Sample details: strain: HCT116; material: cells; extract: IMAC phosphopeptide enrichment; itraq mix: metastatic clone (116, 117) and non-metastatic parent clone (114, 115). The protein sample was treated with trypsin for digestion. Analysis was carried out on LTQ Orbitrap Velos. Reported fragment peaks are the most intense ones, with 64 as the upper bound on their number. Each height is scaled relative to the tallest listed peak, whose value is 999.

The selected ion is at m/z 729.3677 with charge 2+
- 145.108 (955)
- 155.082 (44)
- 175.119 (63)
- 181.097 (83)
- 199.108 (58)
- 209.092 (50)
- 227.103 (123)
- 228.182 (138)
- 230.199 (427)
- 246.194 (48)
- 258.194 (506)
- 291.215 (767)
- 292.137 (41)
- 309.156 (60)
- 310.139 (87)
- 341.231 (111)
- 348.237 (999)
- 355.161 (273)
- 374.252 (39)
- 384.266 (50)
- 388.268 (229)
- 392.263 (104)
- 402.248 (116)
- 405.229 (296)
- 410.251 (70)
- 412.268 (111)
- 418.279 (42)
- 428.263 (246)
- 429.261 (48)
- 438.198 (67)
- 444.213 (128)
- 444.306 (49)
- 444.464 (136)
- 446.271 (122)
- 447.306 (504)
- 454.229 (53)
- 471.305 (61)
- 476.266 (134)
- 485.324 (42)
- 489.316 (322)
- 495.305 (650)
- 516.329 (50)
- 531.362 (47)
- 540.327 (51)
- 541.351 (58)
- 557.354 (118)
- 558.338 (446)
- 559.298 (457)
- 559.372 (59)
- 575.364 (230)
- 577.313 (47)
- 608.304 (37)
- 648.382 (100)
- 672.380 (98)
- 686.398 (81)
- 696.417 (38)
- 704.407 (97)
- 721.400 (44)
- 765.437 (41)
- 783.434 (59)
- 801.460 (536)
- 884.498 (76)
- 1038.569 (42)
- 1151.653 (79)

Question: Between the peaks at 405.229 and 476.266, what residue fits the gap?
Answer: Spacing 71.037 -> alanine (A), residue mass 71.037.

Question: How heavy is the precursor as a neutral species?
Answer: 1456.721 Da. Working: subtract the proton mass 1.00728 from the m/z, then multiply by 2.

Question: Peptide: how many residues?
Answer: It contains 10 residues.

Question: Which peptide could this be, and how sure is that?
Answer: [+144.1021]-IM[+15.9949]AT[+79.9663]PEQVGK[+144.1021]
Certainty: firm
Other contenders: none

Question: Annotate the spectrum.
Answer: 348.237 -> y2; 145.108 -> cleaved tag; 291.215 -> y1; 801.460 -> y6; 258.194 -> b1; 447.306 -> y3; 559.298 -> b4-H3PO4; 558.338 -> y4-NH3; 230.199 -> a1; 405.229 -> b2; 355.161 -> internal PEQ; 575.364 -> y4; 476.266 -> b3; 227.103 -> internal PE; 557.354 -> y4-H2O; 341.231 -> b2-CH4SO; 412.268 -> b3-CH4SO; 704.407 -> y5; 686.398 -> y5-H2O; 884.498 -> y7-H3PO4; 199.108 -> internal PE-CO; 454.229 -> internal PEQV; 209.092 -> internal PE-H2O

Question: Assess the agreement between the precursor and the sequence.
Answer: The error is -2.2 ppm relative to the theoretical m/z of 729.3693.

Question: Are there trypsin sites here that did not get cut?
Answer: No missed sites.

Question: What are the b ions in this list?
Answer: b1, b2 and b3.